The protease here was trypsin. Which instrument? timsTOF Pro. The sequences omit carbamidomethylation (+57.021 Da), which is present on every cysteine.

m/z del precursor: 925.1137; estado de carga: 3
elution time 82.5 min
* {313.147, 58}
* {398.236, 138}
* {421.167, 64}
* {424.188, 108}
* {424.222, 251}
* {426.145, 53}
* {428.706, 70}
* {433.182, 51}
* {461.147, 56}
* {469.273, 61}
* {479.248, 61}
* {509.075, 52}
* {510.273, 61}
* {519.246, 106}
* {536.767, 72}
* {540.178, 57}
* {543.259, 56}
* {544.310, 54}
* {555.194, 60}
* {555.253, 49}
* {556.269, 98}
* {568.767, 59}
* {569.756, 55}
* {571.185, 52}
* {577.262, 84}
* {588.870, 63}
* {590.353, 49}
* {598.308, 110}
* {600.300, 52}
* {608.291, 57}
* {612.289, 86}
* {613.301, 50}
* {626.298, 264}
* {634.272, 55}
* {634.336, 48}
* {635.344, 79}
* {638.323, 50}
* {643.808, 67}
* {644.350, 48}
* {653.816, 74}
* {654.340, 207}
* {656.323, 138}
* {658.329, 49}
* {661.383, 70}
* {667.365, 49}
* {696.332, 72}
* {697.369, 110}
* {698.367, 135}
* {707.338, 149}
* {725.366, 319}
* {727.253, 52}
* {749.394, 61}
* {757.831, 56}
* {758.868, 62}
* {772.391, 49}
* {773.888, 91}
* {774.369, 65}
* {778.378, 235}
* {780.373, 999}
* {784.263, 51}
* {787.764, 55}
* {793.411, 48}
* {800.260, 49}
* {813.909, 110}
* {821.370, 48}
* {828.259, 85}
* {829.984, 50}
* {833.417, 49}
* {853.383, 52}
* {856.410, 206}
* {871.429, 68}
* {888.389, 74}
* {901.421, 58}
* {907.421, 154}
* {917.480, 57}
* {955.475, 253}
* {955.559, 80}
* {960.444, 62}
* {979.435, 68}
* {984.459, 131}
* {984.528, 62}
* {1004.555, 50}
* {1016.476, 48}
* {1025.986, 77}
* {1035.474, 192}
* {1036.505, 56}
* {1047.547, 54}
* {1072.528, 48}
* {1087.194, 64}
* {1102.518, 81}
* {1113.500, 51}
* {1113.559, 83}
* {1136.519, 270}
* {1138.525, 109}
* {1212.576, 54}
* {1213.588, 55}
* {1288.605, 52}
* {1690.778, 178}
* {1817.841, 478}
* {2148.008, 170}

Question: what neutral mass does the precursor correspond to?
A neutral mass of 2772.319 Da follows from (m/z − 1.00728) × 3.

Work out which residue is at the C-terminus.
Lysine, K.

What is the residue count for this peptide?
Number of residues: 25.

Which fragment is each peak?
y6: 707.338
y7: 778.378
y8: 907.421
y9: 1035.474
y10: 1136.519
y10^2: 568.767
y12^2: 653.816
y16: 1690.778
y20: 2148.008
b3: 424.222
b5: 626.298
b6: 725.366
b7: 856.410
b8: 955.475
b10: 1212.576
y10-CH4SO: 1072.528
y10-CH4SO^2: 536.767
y12-H2O: 1288.605
y17-NH3^2: 901.421
y19-NH3^2: 1016.476
b5-H2O: 608.291
a5: 598.308
a6: 697.369
int(PTGG): 313.147
b10 isotope: 1213.588

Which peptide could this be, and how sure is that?
FLYMAVMVQEPTGGITQEAEM[Oxidation]ANVK
Estimated probability: 99%

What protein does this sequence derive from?
Complement C5 isoform X1 (c5, A0A1S3PRG9, Salmo salar), residues 320 to 344.

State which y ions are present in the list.
y6, y7, y8, y9, y10, y12, y16 and y20.

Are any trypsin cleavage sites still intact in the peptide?
The peptide contains none.

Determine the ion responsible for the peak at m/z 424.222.
That peak, m/z 424.222, is b3: the first 3 residues (FLY), charge 1+.